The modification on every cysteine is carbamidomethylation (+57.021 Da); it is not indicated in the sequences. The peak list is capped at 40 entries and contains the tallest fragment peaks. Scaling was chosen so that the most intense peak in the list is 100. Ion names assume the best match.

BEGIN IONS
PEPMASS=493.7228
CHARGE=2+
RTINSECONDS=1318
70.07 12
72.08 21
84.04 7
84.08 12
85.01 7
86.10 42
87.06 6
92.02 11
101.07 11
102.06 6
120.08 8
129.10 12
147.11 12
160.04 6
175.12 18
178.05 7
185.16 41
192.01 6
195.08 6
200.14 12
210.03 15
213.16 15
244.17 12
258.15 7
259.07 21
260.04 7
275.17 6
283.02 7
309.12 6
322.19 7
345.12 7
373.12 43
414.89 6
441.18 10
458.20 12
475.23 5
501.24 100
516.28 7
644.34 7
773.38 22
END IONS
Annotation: y(1) at 175.12; y(5) at 501.24; b(2) at 259.07; b(3) at 373.12; b(2)-CH4SO at 195.08; b(3)-CH4SO at 309.12; a(1) at 84.04; a(3) at 345.12; P immonium at 70.07; L/I immonium at 86.10; N immonium at 87.06; Q immonium at 101.07
Candidate: [Gln->pyro-Glu]-QM[Oxidation]NIPGGDR
ID confidence: probable
Modified residues: cyclisation to pyroglutamate on the N-terminus and oxidation on M2 | Calculated mass: 985.4287 Da | Precursor error: +2.3 ppm | Matched intensity: 48% | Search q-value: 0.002 | Source protein: Testin (TES, Q9UGI8)

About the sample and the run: Sample organism: Homo sapiens. Cleaved with trypsin. Acquisition details: instrument Q Exactive HF, fragmentation HCD.